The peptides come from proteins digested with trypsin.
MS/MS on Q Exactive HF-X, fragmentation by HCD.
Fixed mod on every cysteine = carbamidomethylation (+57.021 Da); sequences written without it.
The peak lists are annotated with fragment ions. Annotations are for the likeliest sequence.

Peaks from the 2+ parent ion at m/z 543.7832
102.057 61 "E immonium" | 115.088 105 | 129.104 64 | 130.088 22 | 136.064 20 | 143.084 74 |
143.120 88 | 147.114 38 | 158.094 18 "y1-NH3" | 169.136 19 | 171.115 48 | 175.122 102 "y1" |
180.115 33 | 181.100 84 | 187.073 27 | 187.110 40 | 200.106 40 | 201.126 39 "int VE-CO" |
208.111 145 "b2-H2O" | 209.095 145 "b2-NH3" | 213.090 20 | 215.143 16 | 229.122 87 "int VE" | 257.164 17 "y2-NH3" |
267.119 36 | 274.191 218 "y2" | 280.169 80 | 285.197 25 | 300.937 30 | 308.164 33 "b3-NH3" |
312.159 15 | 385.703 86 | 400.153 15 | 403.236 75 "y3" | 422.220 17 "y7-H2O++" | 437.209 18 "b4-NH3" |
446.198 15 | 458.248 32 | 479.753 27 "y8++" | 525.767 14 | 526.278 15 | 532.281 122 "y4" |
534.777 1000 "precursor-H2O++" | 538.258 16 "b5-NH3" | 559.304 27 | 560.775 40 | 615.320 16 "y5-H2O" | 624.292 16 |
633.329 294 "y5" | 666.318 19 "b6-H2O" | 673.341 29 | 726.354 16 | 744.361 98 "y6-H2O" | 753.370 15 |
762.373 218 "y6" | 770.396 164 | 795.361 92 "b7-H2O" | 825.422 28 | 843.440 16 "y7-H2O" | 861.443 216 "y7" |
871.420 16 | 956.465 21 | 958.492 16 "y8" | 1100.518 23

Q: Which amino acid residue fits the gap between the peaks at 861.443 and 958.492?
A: Gap of 97.049 observed, consistent with residue mass 97.053 for proline (P).

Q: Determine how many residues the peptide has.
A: 9 residues in total.

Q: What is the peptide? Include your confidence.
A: QPVETEEVR
How sure: firm